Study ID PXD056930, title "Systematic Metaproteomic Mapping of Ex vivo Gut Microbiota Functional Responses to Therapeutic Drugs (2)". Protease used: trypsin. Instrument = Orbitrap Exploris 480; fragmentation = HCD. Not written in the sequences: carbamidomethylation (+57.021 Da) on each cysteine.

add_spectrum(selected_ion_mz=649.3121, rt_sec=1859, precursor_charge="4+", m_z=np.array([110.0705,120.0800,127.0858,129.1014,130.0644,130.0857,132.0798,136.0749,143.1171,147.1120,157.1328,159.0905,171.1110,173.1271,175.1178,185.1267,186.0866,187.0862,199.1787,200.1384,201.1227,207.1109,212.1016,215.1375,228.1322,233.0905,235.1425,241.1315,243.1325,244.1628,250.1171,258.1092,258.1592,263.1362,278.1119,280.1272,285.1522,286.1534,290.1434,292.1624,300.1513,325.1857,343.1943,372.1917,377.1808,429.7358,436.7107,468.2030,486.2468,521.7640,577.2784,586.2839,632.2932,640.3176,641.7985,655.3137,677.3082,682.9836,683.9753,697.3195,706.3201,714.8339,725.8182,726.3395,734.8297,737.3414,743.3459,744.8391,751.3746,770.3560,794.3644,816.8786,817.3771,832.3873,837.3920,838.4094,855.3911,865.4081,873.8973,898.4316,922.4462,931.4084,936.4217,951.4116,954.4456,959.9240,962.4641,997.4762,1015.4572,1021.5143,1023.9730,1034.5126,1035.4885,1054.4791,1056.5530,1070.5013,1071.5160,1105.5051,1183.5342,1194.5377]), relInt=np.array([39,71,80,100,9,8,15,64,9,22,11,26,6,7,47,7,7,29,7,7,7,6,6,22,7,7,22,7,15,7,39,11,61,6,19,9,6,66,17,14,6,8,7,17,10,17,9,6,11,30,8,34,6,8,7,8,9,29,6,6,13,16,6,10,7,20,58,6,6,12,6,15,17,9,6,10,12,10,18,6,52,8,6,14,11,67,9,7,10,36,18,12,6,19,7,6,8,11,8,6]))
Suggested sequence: VWVYKGDNFGQEEAVEAPREDR
P(correct): 99%
Other possibilities: none
Modifications: none
Precursor mass error: -0.2 ppm
Share of listed intensity explained: 54%
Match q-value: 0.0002
Observed mass: 2593.219 Da
Residues the ladder does not order: Q11-E12, A17-E20
Peak identities: F immonium = 120.0800 | Y immonium = 136.0749 | internal-AV-28 = 143.1171 | W immonium = 159.0905 | internal-AV = 171.1110 | y1 = 175.1178 | internal-GQ = 186.0866 | internal-VY-28 = 235.1425 | internal-QE = 258.1092 | a2 = 258.1592 | internal-VY = 263.1362 | b2 = 286.1534 | y2 = 290.1434 | internal-YK = 292.1624 | internal-EAV = 300.1513 | y6^2 = 372.1917 | y7^2 = 436.7107 | y8^2 = 486.2468 | y9^2 = 521.7640 | y10-18^2 = 577.2784 | y10^2 = 586.2839 | y11-18^2 = 641.7985 | y5-17 = 655.3137 | y18^3 = 682.9836 | y12-17^2 = 706.3201 | y12^2 = 714.8339 | y6-17 = 726.3395 | y13-17^2 = 734.8297 | y19^3 = 737.3414 | y13^2 = 743.3459 | y20^3 = 770.3560 | y14^2 = 816.8786 | y14^2+i = 817.3771 | y21^3 = 832.3873 | y7-17 = 855.3911 | p^3 = 865.4081 | y15^2 = 873.8973 | y16^2 = 931.4084 | y17-17^2 = 951.4116 | y17^2 = 959.9240 | b8 = 962.4641 | y18-17^2 = 1015.4572 | y18^2 = 1023.9730 | y19^2 = 1105.5051